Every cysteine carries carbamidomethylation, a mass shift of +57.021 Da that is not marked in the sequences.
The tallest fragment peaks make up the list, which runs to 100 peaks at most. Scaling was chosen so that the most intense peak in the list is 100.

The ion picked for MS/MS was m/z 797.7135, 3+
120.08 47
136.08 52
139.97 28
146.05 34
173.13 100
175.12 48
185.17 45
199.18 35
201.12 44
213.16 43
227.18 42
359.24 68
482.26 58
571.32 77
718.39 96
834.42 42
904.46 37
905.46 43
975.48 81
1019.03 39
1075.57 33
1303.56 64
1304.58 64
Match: SLEAIYHEMDNIAADFPDLAR
Est. probability: 90%
Mods: none
Mass error: -1.1 ppm
Backbone bonds with an ion: 8 of 20
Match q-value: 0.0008
Order not shown by the fragments: S1-L2, E3-N11, A14-D15, P17-D18, L19-A20
Peak assignments: 120.08 [immonium F] | 136.08 [immonium Y] | 173.13 [a2] | 175.12 [y1] | 201.12 [b2] | 359.24 [y3] | 571.32 [y5] | 718.39 [y6] | 904.46 [y8] | 975.48 [y9] | 1303.56 [b11]

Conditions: Protein cleavage by trypsin. The instrument in this experiment was Orbitrap Exploris 240; ions were fragmented by HCD.